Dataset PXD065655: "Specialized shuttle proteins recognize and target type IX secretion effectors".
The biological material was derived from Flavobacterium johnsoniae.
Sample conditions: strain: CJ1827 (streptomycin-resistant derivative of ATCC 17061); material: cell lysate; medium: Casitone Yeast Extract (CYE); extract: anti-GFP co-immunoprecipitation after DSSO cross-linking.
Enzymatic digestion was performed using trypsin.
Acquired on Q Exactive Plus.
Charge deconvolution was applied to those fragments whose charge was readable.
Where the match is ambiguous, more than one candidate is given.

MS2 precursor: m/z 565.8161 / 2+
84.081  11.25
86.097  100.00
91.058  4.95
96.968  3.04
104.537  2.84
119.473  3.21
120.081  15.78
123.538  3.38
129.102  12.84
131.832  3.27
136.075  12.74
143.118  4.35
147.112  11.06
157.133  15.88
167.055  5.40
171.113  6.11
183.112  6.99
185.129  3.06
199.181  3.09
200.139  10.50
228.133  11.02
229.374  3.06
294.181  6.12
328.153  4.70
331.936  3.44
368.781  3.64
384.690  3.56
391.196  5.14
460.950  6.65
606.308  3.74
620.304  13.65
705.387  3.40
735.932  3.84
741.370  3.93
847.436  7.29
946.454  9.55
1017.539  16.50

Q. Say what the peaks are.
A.
y1: 147.112
y2: 294.181
y4: 620.304
y6: 847.436
y8: 1017.539
b2: 171.113
y1-H2O: 129.102
a2: 143.118
LN-CO internal: 200.139
LN internal: 228.133
NIY internal: 391.196
imm(K-NH3): 84.081
imm(L/I): 86.097
imm(F): 120.081
imm(Y): 136.075

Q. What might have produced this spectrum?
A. LGLNIYYFK
How sure: 0.99

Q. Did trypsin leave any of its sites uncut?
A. No site was missed.

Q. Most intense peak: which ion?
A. The identity of the m/z 86.097 peak is imm(L/I): the immonium ion of leucine or isoleucine.

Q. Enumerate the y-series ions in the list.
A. y1, y2, y4, y6 and y8.

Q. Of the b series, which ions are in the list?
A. b2.